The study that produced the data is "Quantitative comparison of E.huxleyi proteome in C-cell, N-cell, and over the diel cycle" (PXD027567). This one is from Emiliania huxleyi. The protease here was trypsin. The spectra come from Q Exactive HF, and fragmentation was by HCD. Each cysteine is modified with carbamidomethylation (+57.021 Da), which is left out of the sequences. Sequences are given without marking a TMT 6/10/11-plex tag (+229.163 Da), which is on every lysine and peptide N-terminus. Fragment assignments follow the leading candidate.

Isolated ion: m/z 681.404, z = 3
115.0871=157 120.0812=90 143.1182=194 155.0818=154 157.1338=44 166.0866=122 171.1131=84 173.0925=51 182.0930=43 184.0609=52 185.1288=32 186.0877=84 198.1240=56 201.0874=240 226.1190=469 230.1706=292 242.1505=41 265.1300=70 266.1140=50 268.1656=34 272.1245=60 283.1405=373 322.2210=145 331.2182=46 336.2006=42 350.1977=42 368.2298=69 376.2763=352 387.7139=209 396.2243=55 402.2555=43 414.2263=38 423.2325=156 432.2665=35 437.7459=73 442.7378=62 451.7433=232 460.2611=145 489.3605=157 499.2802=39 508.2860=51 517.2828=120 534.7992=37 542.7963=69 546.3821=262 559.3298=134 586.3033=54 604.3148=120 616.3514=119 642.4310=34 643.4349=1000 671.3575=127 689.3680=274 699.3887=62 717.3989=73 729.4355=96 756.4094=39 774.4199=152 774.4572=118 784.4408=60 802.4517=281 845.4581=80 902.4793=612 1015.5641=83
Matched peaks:
m/z 186.0877: internal-GAG
m/z 230.1706: intact tag
m/z 242.1505: internal-LGA
m/z 268.1656: internal-IPG
m/z 272.1245: internal-AEA
m/z 322.2210: y4^2
m/z 331.2182: b1
m/z 376.2763: y1
m/z 402.2555: b2
m/z 489.3605: y2
m/z 517.2828: b3
m/z 546.3821: y3
m/z 586.3033: b4-H2O
m/z 604.3148: b4
m/z 643.4349: y4
m/z 699.3887: b5-H2O
m/z 717.3989: b5
m/z 756.4094: b6-H2O
m/z 774.4199: b6
m/z 845.4581: b7
m/z 902.4793: b8
m/z 1015.5641: b9
Candidate sequences:
#1 TADSLGAGLAEAIPGLK, secure
Mods: only the fixed ones | Theoretical neutral mass: 2041.1825 Da | Bonds covered: 13 of 16 | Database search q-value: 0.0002 | Precursor neutral mass: 2041.190 Da | Order not fixed by the main ion series: A10-I13